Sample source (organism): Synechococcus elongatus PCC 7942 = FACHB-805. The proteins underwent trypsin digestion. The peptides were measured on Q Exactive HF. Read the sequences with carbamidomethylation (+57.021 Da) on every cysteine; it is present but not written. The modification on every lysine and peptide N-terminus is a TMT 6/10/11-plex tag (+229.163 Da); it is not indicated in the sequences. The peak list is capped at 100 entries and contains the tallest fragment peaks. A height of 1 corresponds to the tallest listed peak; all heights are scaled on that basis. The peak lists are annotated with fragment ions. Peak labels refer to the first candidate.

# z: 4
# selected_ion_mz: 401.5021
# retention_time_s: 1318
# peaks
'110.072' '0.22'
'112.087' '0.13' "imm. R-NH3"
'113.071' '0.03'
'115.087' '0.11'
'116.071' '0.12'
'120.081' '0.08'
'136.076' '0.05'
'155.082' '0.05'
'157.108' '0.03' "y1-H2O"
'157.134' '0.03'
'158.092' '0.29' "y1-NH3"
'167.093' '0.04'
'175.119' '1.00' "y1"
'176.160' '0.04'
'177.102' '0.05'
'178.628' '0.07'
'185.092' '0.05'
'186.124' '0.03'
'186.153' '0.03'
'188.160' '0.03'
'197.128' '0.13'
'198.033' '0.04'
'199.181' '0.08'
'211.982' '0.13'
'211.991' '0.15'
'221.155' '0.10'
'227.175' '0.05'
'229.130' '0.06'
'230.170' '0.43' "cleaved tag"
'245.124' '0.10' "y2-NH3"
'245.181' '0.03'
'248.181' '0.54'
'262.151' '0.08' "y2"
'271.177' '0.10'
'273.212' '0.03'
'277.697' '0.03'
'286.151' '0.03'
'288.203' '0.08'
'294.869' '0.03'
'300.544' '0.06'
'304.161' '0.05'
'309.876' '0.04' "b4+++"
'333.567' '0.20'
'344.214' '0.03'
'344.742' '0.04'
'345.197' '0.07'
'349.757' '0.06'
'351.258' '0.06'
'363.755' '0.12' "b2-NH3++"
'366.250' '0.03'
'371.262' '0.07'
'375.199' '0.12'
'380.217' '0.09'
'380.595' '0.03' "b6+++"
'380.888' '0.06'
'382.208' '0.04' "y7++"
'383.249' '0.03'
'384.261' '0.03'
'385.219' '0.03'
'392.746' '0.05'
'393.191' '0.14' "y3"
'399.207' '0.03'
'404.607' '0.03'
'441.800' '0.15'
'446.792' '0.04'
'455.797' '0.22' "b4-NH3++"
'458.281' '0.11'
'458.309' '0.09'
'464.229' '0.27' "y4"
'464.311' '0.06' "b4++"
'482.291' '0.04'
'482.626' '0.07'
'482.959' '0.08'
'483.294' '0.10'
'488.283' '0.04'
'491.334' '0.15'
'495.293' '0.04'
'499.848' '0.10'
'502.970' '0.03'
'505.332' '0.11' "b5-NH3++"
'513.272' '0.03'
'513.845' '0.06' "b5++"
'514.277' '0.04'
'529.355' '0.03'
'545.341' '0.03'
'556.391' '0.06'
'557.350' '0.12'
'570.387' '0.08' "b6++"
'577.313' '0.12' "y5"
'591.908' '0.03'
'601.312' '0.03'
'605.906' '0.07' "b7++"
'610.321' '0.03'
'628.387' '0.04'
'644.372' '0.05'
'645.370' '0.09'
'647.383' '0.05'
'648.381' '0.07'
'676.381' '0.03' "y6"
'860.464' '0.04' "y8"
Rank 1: KRPSVLAMSR - very high
Modifications: only the fixed ones
Molecular formula: C64[13C]8H129N19[15N]2O17S
Calculated monoisotopic mass: 1601.9805 Da
Error: -0.8 ppm
Intensity explained: 39%
Backbone bonds with an ion: 8 of 9
Organism: Synechococcus elongatus
Neutral mass: 1601.979 Da